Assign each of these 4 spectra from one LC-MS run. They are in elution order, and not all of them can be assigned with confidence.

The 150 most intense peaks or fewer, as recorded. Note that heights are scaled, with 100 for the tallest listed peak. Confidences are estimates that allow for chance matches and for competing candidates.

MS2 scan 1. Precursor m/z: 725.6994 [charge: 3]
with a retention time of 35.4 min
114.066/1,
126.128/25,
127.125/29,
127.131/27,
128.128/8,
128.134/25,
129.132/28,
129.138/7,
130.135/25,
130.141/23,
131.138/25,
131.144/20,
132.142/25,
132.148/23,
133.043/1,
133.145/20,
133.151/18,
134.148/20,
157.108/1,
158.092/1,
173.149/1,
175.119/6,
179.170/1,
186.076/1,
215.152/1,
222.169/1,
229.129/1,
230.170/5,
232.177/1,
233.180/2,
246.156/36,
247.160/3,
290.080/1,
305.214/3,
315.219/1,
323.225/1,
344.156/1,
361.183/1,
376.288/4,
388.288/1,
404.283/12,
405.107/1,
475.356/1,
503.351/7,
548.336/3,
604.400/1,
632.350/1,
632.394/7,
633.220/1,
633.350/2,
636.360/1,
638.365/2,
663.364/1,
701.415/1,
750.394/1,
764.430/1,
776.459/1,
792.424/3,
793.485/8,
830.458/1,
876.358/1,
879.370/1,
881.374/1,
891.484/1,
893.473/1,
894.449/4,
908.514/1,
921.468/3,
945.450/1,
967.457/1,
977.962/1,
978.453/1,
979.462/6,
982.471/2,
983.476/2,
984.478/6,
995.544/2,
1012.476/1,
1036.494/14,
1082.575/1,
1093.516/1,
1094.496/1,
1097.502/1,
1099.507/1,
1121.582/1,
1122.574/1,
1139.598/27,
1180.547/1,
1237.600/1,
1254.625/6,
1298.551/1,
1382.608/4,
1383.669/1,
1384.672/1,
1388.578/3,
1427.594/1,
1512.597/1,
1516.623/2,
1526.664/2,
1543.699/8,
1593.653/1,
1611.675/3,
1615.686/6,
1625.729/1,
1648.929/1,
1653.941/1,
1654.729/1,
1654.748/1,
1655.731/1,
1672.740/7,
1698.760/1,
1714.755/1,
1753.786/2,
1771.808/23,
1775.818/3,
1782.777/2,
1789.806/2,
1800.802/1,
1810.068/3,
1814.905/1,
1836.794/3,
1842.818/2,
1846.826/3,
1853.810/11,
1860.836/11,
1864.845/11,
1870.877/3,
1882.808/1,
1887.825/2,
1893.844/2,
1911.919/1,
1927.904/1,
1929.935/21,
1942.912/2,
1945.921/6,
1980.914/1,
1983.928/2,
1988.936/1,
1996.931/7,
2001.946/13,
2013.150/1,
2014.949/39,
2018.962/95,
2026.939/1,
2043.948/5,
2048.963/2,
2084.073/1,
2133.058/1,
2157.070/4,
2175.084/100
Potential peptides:
#1 (+304.21)-VVEC(+57.02)EDGSSDK(+304.21)DAR (very high)
Modifications: a TMTpro tag on the N-terminus, carbamidomethylation on C4 and a TMTpro tag on K11; Chemical formula: C76[13C]14H149N21[15N]4O34S; Bonds covered: 13 of 13
Fragment matches:
mz,ion
175.12,y1+
246.16,y2+
361.18,y3+
793.49,y4+
908.51,y5+
995.54,y6+
1082.58,y7+
1139.60,y8+
1254.63,y9+
1383.67,y10+
1543.70,y11+
1672.74,y12+
1771.81,y13+
404.28,b1+
503.35,b2+
632.39,b3+
792.42,b4+
921.47,b5+
1036.49,b6+
1093.52,b7+
1180.55,b8+
1382.61,b10+
1814.91,b11+
1929.94,b12+
157.11,y1-H2O+
158.09,y1-NH3+
229.13,y2-NH3+
344.16,y3-NH3+
776.46,y4-NH3+
891.48,y5-NH3+
1121.58,y8-H2O+
1237.60,y9-NH3+
1526.66,y11-NH3+
1654.73,y12-H2O+
1753.79,y13-H2O+
1911.92,b12-H2O+
376.29,a1+
475.36,a2+
604.40,a3+
764.43,a4+
893.47,a5+
2175.08,prec+
405.11,internal C(+57.02)ED
663.36,internal DK(+304.21)D
750.39,internal SDK(+304.21)D
133.04,immonium C(cam)
305.21,cleaved tag
126.13,reporter ion
127.13,reporter ion
127.13,reporter ion
128.13,reporter ion
128.13,reporter ion
129.13,reporter ion
129.14,reporter ion
130.14,reporter ion
130.14,reporter ion
131.14,reporter ion
131.14,reporter ion
132.14,reporter ion
132.15,reporter ion
133.15,reporter ion
133.15,reporter ion
134.15,reporter ion
247.16,y2+ 13C
1384.67,y10+ 13C
1655.73,y12-H2O+ 13C

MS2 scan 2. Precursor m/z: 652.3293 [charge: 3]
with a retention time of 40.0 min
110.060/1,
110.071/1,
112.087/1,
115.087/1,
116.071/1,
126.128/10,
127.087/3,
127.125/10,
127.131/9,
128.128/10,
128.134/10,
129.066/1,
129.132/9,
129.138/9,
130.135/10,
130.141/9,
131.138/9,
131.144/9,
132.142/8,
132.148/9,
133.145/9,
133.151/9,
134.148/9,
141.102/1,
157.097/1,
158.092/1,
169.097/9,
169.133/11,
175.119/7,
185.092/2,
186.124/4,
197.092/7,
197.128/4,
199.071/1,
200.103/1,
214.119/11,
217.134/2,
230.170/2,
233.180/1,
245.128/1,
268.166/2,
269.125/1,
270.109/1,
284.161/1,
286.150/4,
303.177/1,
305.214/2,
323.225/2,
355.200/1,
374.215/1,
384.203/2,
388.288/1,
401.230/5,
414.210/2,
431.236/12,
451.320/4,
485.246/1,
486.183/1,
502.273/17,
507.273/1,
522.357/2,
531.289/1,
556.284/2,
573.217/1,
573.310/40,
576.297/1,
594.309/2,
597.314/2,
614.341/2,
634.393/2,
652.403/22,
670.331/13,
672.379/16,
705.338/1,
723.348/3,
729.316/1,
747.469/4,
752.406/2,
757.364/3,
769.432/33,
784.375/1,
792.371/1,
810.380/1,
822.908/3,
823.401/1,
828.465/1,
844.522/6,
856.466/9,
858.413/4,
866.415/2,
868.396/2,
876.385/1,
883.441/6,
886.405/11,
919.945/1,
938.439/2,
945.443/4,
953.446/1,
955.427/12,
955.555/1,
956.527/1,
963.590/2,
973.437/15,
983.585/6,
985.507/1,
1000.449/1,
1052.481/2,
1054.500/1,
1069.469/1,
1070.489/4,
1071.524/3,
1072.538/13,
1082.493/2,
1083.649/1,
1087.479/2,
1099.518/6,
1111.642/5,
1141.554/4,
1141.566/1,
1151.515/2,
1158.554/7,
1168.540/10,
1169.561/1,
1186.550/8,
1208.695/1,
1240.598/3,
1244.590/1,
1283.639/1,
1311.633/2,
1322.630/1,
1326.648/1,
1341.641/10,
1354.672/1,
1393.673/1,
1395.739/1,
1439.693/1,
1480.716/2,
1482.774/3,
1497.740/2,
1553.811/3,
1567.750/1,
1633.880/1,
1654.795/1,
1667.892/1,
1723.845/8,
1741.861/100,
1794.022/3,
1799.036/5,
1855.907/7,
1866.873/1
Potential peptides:
#1 VNPFRPGDSESPVAAGAQR (very high)
Modifications: none; Chemical formula: C83H131N27O28; Bonds covered: 17 of 18
Fragment matches:
mz,ion
175.12,y1+
303.18,y2+
374.22,y3+
431.24,y4+
502.27,y5+
573.31,y6+
672.38,y7+
769.43,y8+
856.47,y9+
985.51,y10+
1072.54,y11+
1244.59,y13+
1341.64,y14+
1497.74,y15+
822.91,y16++
1741.86,y17+
1855.91,y18+
214.12,b2+
614.34,b5+
883.44,b8+
1099.52,b10+
1186.55,b11+
158.09,y1-NH3+
286.15,y2-NH3+
414.21,y4-NH3+
485.25,y5-NH3+
556.28,y6-NH3+
752.41,y8-NH3+
1169.56,y12-H2O+
1480.72,y15-NH3+
1723.85,y17-H2O+
919.95,y18-NH3++
197.09,b2-NH3+
597.31,b5-NH3+
866.42,b8-NH3+
953.45,b9-NH3+
1082.49,b10-NH3+
1168.54,b11-H2O+
186.12,a2+
1071.52,a10+
1158.55,a11+
129.07,internal AG
157.10,internal SP-CO
169.13,internal PV-CO
185.09,internal SP
197.13,internal PV
200.10,internal AQ
217.13,internal PF-CO
245.13,internal PF
268.17,internal PVA
270.11,internal PGD
284.16,internal SPV
355.20,internal SPVA
401.23,internal PFR
486.18,internal PGDSE
573.22,internal PGDSES
670.33,internal PFRPGD
112.09,immonium R-NH3
126.13,reporter ion
127.13,reporter ion
127.13,reporter ion
128.13,reporter ion
128.13,reporter ion
129.13,reporter ion
129.14,reporter ion
130.14,reporter ion
130.14,reporter ion
131.14,reporter ion
131.14,reporter ion
132.14,reporter ion
132.15,reporter ion
133.15,reporter ion
133.15,reporter ion
134.15,reporter ion

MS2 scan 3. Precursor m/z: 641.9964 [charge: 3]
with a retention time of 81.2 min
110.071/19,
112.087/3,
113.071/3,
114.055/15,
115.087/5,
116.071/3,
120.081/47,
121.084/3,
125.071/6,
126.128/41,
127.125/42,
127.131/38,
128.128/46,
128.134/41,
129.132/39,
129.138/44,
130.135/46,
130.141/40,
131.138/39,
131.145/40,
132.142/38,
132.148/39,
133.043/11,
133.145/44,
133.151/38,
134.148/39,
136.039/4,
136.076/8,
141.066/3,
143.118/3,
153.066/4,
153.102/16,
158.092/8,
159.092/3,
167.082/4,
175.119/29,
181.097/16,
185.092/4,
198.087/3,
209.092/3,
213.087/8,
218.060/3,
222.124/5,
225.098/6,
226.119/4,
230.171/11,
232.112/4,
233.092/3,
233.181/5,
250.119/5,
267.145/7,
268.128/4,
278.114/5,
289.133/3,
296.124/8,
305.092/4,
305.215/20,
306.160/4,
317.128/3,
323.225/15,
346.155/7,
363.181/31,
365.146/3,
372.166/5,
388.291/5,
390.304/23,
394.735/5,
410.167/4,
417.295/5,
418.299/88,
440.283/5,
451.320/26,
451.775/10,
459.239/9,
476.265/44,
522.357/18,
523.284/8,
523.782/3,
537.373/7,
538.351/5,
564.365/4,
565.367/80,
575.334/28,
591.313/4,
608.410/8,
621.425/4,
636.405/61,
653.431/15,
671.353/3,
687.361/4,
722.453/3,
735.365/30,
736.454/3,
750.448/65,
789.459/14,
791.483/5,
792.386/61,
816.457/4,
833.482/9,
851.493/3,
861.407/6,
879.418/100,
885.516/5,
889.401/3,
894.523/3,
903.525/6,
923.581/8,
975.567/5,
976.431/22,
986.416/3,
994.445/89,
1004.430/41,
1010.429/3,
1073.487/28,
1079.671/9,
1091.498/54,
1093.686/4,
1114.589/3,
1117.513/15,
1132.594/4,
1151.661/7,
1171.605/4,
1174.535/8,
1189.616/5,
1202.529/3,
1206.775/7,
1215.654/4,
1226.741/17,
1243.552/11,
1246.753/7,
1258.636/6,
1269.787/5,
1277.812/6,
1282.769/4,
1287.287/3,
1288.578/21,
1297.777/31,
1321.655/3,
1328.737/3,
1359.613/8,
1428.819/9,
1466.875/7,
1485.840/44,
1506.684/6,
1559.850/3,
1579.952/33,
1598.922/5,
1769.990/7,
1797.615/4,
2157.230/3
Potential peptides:
#1 (+304.21)-IFANT(-18.01)PDSGC(+57.02)VLGMR (high)
Modifications: a TMTpro tag on the N-terminus, dehydration on T5 and carbamidomethylation on C10; Chemical formula: C77[13C]7H135N21[15N]2O24S2; Bonds covered: 14 of 14
Fragment matches:
mz,ion
175.12,y1+
306.16,y2+
363.18,y3+
476.27,y4+
575.33,y5+
735.37,y6+
792.39,y7+
879.42,y8+
994.45,y9+
1091.50,y10+
1174.54,y11+
1288.58,y12+
1359.61,y13+
1506.68,y14+
418.30,b1+
565.37,b2+
636.41,b3+
750.45,b4+
833.48,b5+
1132.59,b8+
1189.62,b9+
158.09,y1-NH3+
289.13,y2-NH3+
346.16,y3-NH3+
459.24,y4-NH3+
861.41,y8-H2O+
976.43,y9-H2O+
1073.49,y10-H2O+
816.46,b5-NH3+
1114.59,b8-H2O+
1171.61,b9-H2O+
390.30,a1+
537.37,a2+
608.41,a3+
722.45,a4+
153.10,internal T(-18.01)P-CO
181.10,internal T(-18.01)P
185.09,internal PD-CO
198.09,internal NT(-18.01)
213.09,internal PD
218.06,internal GC(+57.02)
278.11,internal T(-18.01)PD-H2O
296.12,internal T(-18.01)PD
305.09,internal SGC(+57.02)
317.13,internal GC(+57.02)V
410.17,internal NT(-18.01)PD
112.09,immonium R-NH3
120.08,immonium F
133.04,immonium C(cam)
305.22,cleaved tag
126.13,reporter ion
127.13,reporter ion
127.13,reporter ion
128.13,reporter ion
128.13,reporter ion
129.13,reporter ion
129.14,reporter ion
130.14,reporter ion
130.14,reporter ion
131.14,reporter ion
131.15,reporter ion
132.14,reporter ion
132.15,reporter ion
133.15,reporter ion
133.15,reporter ion
134.15,reporter ion
121.08,immonium F 13C

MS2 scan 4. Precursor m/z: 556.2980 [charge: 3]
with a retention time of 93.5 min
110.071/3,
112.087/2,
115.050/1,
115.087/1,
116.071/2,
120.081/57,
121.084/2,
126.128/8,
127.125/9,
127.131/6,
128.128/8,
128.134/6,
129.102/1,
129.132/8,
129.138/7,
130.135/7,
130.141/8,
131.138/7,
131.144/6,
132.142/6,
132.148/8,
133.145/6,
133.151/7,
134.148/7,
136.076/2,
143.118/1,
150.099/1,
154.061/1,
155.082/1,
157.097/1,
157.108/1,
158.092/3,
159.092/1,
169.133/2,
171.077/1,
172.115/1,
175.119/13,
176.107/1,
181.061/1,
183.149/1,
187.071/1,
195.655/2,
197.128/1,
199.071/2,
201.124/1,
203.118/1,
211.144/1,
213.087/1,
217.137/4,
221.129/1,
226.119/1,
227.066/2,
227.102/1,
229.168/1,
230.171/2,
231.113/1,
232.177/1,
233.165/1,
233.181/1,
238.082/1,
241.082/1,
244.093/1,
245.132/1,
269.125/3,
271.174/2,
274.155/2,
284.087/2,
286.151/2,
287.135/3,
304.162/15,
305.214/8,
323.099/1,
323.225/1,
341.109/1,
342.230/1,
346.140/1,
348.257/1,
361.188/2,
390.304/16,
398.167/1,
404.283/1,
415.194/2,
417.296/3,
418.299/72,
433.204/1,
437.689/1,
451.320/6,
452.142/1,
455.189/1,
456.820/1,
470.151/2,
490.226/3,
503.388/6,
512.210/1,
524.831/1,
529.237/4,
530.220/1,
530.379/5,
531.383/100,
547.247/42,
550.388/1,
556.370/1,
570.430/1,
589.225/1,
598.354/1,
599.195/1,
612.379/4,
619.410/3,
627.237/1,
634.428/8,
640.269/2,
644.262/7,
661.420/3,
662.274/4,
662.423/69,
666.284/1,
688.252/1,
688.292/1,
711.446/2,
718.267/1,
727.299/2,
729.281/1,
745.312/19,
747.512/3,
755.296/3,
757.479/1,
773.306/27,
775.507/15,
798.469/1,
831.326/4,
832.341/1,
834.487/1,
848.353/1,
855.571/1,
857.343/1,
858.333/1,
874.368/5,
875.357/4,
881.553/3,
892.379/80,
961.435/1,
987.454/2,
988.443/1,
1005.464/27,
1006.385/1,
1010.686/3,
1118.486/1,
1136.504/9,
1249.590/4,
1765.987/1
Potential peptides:
#1 (+304.21)-IIMLFT(-18.01)DGGEER (low)
#2 (+304.21)-IIMLFTD(-18.01)GGEER (very low)
Fragment matches under the best match:
mz,ion
175.12,y1+
304.16,y2+
433.20,y3+
490.23,y4+
547.25,y5+
662.27,y6+
745.31,y7+
892.38,y8+
1005.46,y9+
1136.50,y10+
1249.59,y11+
418.30,b1+
531.38,b2+
662.42,b3+
775.51,b4+
157.11,y1-H2O+
158.09,y1-NH3+
286.15,y2-H2O+
287.14,y2-NH3+
415.19,y3-H2O+
529.24,y5-H2O+
530.22,y5-NH3+
644.26,y6-H2O+
727.30,y7-H2O+
874.37,y8-H2O+
875.36,y8-NH3+
437.69,y8-H2O++
987.45,y9-H2O+
988.44,y9-NH3+
1118.49,y10-H2O+
390.30,a1+
503.39,a2+
634.43,a3+
747.51,a4+
115.05,internal GG
171.08,internal T(-18.01)D-CO
181.06,internal T(-18.01)D-H2O
187.07,internal GE
199.07,internal T(-18.01)D
203.12,internal FT(-18.01)-CO
217.14,internal IM-CO
231.11,internal FT(-18.01)
244.09,internal GGE
245.13,internal IM
346.14,internal FT(-18.01)D
112.09,immonium R-NH3
120.08,immonium F
305.21,cleaved tag
126.13,reporter ion
127.13,reporter ion
127.13,reporter ion
128.13,reporter ion
128.13,reporter ion
129.13,reporter ion
129.14,reporter ion
130.14,reporter ion
130.14,reporter ion
131.14,reporter ion
131.14,reporter ion
132.14,reporter ion
132.15,reporter ion
133.15,reporter ion
133.15,reporter ion
134.15,reporter ion
121.08,immonium F 13C

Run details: Species of origin: Rattus norvegicus. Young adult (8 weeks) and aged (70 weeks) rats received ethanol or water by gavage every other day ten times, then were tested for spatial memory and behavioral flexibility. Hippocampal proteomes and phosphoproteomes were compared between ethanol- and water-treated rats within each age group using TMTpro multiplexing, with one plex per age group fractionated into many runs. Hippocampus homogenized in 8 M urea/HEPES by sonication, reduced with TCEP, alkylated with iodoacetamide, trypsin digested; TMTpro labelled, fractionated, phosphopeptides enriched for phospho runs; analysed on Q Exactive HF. The sample: material: hippocampus; time: young adult (8 weeks old at start); tmt mix: ethanol gavage and water gavage rats; fraction: 12. The enzyme used for digestion was trypsin. Measurements were performed with Q Exactive HF as the instrument.